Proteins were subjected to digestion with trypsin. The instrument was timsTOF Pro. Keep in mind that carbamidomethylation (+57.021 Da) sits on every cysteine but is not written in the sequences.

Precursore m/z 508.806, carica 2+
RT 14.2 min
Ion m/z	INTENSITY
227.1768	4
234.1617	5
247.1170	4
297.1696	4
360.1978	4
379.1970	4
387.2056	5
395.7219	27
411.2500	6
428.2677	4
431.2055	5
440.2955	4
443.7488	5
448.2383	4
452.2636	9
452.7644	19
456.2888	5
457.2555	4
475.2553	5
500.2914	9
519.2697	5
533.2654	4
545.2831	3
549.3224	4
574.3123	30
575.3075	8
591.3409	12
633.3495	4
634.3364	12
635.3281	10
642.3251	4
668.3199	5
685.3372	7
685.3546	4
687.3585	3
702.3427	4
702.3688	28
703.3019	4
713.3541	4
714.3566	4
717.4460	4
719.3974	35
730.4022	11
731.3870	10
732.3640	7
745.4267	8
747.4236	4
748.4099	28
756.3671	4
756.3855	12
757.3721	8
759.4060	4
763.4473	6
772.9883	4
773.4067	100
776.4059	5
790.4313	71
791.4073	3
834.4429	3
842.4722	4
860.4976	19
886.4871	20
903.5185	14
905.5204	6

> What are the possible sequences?
LIAQYRPR
ID confidence: near certain, 99%

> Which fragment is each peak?
428.2677  y3
591.3409  y4
719.3974  y5
360.1978  y5++
790.4313  y6
395.7219  y6++
903.5185  y7
452.2636  y7++
227.1768  b2
745.4267  b6
842.4722  b7
411.2500  y3-NH3
574.3123  y4-NH3
702.3688  y5-NH3
773.4067  y6-NH3
387.2056  y6-NH3++
886.4871  y7-NH3
443.7488  y7-NH3++
717.4460  a6
500.2914  prec-NH3++
519.2697  AQYR internal
545.2831  QYRP internal

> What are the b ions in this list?
b2, b6 and b7.

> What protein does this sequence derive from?
Pyruvate kinase (XAT740_LOCUS15927, A0A814KNN7, Adineta ricciae), residues 767 to 774; the same sequence is also encoded elsewhere (other genes: 15).